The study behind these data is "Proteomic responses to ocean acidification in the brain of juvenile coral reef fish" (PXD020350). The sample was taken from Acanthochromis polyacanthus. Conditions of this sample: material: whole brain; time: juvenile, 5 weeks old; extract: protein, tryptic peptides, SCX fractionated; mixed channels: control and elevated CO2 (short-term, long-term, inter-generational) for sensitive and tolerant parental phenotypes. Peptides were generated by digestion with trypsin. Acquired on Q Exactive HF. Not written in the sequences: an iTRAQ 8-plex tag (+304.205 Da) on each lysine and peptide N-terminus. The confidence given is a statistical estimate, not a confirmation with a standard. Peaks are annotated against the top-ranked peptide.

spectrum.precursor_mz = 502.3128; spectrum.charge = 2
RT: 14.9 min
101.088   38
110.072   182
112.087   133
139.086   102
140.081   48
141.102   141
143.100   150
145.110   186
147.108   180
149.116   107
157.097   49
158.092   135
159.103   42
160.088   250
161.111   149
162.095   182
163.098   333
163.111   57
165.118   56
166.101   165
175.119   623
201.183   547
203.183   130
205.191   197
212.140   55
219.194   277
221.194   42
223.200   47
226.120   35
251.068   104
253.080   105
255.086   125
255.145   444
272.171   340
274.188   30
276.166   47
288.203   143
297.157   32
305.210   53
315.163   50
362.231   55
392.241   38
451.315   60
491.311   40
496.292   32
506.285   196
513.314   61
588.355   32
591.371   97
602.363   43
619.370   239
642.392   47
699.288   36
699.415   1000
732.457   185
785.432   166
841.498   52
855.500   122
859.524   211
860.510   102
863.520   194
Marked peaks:
175.119 y1
255.145 y2-NH3
272.171 y2
619.370 b4
506.285 b3
732.457 b5
158.092 y1-NH3
112.087 imm. R-NH3
591.371 a4
362.231 b1
305.210 whole tag
642.392 y6
Ranking:
1. GGSIIPR, probability 95%
Molecular formula: C37[13C]7H78N13[15N]O12
Share of listed intensity explained: 28%
Bonds covered: 5 of 6
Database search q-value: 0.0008
Order not shown by the fragments: G2-S3